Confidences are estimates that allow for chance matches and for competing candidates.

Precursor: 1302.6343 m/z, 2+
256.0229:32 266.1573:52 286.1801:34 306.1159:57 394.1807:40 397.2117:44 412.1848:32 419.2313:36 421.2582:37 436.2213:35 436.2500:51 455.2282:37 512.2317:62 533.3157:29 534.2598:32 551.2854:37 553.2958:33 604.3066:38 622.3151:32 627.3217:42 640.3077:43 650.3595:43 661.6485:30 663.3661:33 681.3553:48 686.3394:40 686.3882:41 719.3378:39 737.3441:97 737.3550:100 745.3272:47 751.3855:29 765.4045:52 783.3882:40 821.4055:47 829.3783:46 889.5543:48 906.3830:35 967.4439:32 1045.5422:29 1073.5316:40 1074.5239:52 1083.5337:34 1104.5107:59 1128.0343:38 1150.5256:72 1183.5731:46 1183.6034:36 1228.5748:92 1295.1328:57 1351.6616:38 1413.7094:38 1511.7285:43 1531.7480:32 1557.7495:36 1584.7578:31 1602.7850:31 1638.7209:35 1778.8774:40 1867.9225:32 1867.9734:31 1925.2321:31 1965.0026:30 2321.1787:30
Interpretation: DPQPIGEPPAAPSGVGSLTM[Oxidation]ASGGGAPVA
Estimated confidence: 0.90
Lower-ranked matches: none
Modified residues: oxidation on M20
Error: +0.1 ppm
Bond coverage: 8 of 28
Stretches of unproven order: D1-I5, G6-E7, P8-A10, P12-V15, G16-S17, L18-M20, A21-A26, P27-A29
Peaks accounted for: 286.1801 [y3] | 686.3394 [y9] | 1531.7480 [y18] | 1602.7850 [y19] | 1867.9225 [y22] | 551.2854 [b5] | 737.3441 [b7] | 1073.5316 [b11] | 1413.7094 [b15] | 1557.7495 [b17] | 1584.7578 [y19-H2O] | 534.2598 [b5-NH3] | 719.3378 [b7-H2O] | 1045.5422 [a11]

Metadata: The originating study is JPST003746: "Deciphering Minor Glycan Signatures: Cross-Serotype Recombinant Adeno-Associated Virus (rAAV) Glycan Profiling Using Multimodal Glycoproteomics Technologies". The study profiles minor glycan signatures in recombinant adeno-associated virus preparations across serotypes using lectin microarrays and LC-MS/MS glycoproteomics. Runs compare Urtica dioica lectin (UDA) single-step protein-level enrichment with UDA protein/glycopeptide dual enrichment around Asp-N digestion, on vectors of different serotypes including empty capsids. The sample: organism: adeno-associated virus (recombinant vector); strain: AAV serotype 9; material: purified recombinant AAV vector preparation. Enzyme used for proteolysis: Asp-N. MS used: timsTOF fleX MALDI-2.